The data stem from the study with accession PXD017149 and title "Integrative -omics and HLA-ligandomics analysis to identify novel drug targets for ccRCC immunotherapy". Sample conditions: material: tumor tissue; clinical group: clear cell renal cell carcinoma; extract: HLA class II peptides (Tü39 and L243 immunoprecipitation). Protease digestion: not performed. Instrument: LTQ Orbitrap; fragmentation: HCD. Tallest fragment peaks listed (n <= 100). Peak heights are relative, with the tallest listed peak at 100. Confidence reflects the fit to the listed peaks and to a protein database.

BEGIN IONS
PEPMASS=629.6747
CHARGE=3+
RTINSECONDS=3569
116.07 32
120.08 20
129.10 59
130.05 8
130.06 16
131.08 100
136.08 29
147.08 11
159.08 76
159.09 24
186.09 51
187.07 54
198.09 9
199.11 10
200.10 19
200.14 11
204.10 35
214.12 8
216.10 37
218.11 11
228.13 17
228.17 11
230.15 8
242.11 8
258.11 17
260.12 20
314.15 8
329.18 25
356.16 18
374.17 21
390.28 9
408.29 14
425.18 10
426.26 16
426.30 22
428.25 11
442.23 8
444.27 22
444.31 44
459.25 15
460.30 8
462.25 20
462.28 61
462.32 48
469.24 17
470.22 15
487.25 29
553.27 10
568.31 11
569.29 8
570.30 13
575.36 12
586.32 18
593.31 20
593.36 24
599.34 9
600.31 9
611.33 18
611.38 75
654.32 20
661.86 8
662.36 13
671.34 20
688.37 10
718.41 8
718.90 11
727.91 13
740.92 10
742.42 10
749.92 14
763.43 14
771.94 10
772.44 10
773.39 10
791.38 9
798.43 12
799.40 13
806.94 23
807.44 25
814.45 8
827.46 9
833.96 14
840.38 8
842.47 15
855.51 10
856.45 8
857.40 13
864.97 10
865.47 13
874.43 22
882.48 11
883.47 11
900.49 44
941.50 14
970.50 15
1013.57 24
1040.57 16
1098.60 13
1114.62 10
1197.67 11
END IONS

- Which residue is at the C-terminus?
  The residue is glycine (G).

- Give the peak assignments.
  - 204.10: y2
- 773.39: y7
- 874.43: y8
- 814.45: y14++
- 864.97: y15++
- 159.08: b2
- 260.12: b3
- 374.17: b4
- 487.25: b5
- 586.32: b6
- 900.49: b8
- 1013.57: b9
- 1114.62: b10
- 749.92: b13++
- 806.94: b14++
- 186.09: y2-H2O
- 187.07: y2-NH3
- 258.11: y3-NH3
- 857.40: y8-NH3
- 970.50: y9-NH3
- 856.45: y15-NH3++
- 242.11: b3-H2O
- 356.16: b4-H2O
- 469.24: b5-H2O
- 470.22: b5-NH3
- 568.31: b6-H2O
- 569.29: b6-NH3
- 882.48: b8-H2O
- 883.47: b8-NH3
- 740.92: b13-H2O++
- 798.43: b14-NH3++
- 131.08: a2
- 459.25: a5
- 314.15: internal QNA
- 329.18: internal TNI
- 428.25: internal TNIV
- 159.09: Imm-W
- 807.44: b14++ 13C
- 865.47: y15++ 13C

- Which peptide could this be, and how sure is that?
  SATNIVKWITKQQNAQG
ID confidence: almost certain

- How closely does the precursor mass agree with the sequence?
  By calculation the m/z is 629.6743, which means an error of +0.7 ppm.

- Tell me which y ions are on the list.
  y2, y7, y8, y14 and y15.

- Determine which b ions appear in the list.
  b2, b3, b4, b5, b6, b8, b9, b10, b13 and b14.

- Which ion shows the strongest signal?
  m/z 131.08 corresponds to a2, i.e. the first 2 residues (SA), charge 1+, minus CO.